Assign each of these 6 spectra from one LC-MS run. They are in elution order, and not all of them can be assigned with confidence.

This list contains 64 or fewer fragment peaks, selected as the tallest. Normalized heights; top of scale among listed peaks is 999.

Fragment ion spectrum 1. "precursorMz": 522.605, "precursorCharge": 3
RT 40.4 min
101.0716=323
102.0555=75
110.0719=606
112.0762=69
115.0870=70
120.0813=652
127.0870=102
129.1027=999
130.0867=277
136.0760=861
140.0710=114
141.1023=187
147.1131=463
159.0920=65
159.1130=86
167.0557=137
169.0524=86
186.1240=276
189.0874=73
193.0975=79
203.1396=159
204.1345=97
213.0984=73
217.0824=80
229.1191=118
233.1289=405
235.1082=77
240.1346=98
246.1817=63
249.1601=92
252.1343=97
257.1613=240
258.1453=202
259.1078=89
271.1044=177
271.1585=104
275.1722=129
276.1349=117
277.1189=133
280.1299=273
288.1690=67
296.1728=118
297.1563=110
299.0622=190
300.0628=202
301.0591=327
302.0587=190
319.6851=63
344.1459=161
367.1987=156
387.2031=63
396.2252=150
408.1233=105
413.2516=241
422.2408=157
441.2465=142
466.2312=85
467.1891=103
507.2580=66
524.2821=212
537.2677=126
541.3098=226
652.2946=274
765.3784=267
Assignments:
y1 147.11
y2 275.17
y3 422.24
y4 537.27
y5 652.29
y6 765.38
b3 413.25
b4 541.31
b4^2 271.16
b5^2 319.69
y1-H2O 129.10
y1-NH3 130.09
y2-H2O 257.16
y2-NH3 258.15
b2-H2O 296.17
b2-NH3 297.16
b3-NH3 396.23
b4-NH3 524.28
internal LDD 344.15
imm Q 101.07
imm F 120.08
imm Y 136.08
Candidates, best first: {"[Carbamidomethyl]-QKVQPYLDDFQK": "moderate, 75%"}

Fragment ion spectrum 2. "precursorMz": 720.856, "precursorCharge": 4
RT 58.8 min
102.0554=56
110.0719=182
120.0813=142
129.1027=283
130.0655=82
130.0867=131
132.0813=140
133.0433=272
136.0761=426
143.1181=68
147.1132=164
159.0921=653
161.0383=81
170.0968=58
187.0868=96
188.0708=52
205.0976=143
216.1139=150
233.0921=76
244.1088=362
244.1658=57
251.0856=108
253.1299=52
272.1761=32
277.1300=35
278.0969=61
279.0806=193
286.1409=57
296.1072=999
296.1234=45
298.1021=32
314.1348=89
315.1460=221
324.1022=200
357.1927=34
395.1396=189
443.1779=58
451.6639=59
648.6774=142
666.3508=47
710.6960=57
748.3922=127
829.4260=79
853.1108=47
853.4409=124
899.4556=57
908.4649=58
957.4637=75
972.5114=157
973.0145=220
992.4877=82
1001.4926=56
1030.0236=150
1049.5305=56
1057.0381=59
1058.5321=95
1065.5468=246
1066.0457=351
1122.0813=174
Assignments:
y1 147.11
y9 957.46
y18^2 972.51
y18^3 648.68
y19^2 1030.02
y20^2 1065.55
y20^3 710.70
y21^2 1122.08
y21^3 748.39
y23^3 829.43
y24^3 853.11
b2 324.10
b3 395.14
y1-H2O 129.10
y1-NH3 130.09
y20-NH3^2 1057.04
a1 133.04
a2 296.11
internal GW-CO 216.11
internal GW 244.11
internal AGW 315.15
internal GWL 357.19
imm Y 136.08
imm W 159.09
y24^3+i 853.44
y18^2+i 973.01
y20^2+i 1066.05
Candidates, best first: {"C[Carbamidomethyl]YAGWLADGSLRYPIVTPRPAC[Carbamidomethyl]GGDK": "strong, 90%"}
Elemental formula: C127H194N36O37S2
Bonds covered: 8 of 25
Order taken from the database: C1-Y2, G4-W5, G9-T17, P18-D25

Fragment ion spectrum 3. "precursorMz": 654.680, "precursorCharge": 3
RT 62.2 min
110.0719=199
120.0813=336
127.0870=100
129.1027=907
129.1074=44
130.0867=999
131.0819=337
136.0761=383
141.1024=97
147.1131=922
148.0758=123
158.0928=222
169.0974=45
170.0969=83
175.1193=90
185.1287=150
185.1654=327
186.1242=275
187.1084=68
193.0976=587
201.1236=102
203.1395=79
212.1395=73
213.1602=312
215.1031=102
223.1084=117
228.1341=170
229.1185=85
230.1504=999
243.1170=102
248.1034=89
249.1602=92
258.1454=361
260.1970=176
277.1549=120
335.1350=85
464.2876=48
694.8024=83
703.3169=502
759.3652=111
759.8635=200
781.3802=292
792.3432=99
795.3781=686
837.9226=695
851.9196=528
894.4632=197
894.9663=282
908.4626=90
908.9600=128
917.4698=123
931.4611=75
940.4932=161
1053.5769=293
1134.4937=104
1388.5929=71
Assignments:
y1 147.11
y2 260.20
b2 335.14
b5 792.34
b8 1134.49
b10^2 703.32
b11^2 759.86
b12^2 795.38
b13^2 851.92
b14^2 908.46
y1-H2O 129.10
y1-NH3 130.09
b10-NH3 1388.59
b10-NH3^2 694.80
a1 193.10
imm Y 136.08
b14^2+i 908.96
Candidates, best first: {"[Carbamidomethyl]-YNWRDNLDRDIALLK": "moderate, 70%"}

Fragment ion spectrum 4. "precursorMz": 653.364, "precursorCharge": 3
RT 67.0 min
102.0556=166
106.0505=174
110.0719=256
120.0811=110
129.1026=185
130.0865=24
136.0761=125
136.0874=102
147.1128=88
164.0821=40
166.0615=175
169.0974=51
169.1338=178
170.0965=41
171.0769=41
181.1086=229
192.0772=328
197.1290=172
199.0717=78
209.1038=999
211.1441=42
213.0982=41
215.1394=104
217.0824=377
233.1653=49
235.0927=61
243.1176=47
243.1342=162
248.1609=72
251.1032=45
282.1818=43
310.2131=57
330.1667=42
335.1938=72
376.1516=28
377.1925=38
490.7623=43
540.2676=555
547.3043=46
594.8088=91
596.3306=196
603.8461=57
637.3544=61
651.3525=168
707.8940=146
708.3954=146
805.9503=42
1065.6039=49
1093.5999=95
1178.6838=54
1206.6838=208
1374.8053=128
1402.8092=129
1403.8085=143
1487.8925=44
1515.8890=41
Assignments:
y1 106.05
y2 235.09
b2 209.10
b4 377.19
b11^2 594.81
b12^2 651.35
b13^2 707.89
b15^2 805.95
y2-H2O 217.08
y3-H2O 330.17
a2 181.11
internal PAL 282.18
internal LPV 310.21
imm E 102.06
imm H 110.07
b13^2+i 708.40
Candidates, best first: {"AHPALEDLRQGLLPVLES": "strong, 90%"}
Elemental formula: C87H144N24O27
Bonds covered: 8 of 17
Peptide ends: one end was not made by the enzyme
Order taken from the database: A1-H2, P3-A4, L5-G11, P14-V15

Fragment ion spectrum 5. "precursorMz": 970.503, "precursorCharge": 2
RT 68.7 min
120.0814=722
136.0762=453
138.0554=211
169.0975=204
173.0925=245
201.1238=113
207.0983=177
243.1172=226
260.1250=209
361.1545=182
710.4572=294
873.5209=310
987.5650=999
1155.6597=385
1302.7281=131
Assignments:
y2 207.10
b6 710.46
b7 873.52
b8 987.57
b10 1155.66
b11 1302.73
y3-H2O 260.13
internal PA 169.10
internal AT 173.09
internal SL 201.12
internal C[Carbamidomethyl]SL 361.15
imm F 120.08
imm Y 136.08
Candidates, best first: {"VRVELLYNPAFC[Carbamidomethyl]SLATS": "strong, 90%"}
Elemental formula: C87H138N22O26S
Bonds covered: 6 of 16
Peptide ends: one end was not made by the enzyme
Order taken from the database: V1-L6, P9-A10, C12-A15, T16-S17

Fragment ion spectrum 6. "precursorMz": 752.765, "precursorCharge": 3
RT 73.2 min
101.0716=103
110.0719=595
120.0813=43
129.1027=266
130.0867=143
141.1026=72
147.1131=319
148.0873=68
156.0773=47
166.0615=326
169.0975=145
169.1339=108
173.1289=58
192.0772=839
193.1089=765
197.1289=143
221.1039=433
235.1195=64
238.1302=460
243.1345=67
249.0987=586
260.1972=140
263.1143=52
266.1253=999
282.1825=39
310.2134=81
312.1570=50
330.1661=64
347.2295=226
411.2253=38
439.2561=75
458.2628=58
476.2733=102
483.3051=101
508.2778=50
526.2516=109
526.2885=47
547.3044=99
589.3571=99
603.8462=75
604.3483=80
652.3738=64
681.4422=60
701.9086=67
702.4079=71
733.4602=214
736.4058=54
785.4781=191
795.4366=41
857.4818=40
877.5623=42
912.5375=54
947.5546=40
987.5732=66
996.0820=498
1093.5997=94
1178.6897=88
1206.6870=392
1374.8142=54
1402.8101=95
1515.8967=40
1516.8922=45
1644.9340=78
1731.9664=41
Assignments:
y1 147.11
y2 260.20
y3 347.23
y4 476.27
y5 589.36
y7 785.48
y13^2 733.46
y17^2 947.55
y18^2 996.08
b2 266.13
b5 547.30
b13^2 736.41
y1-H2O 129.10
y1-NH3 130.09
y4-H2O 458.26
y18-NH3^2 987.57
a2 238.13
internal PA-CO 141.10
internal PA 169.10
internal PV-CO 169.13
internal PV 197.13
internal LE 243.13
internal PAL 282.18
internal LPV 310.21
internal LES-H2O 312.16
internal LES 330.17
internal PALE 411.23
internal PVLE 439.26
internal PALED 526.25
internal PVLES 526.29
imm Q 101.07
imm H 110.07
Candidates, best first: {"AH[Carbamidomethyl]PALEDLRQGLLPVLESLK": "weak, 55%", "[Carbamidomethyl]-AHPALEDLRQGLLPVLESLK": "very weak, 15%"}

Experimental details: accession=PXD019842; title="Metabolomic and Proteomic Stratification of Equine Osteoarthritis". The sample originates from Equus caballus. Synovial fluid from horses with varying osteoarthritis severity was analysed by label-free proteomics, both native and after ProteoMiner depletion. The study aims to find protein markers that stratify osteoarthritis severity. The proteins underwent trypsin digestion. Instrument: Q Exactive.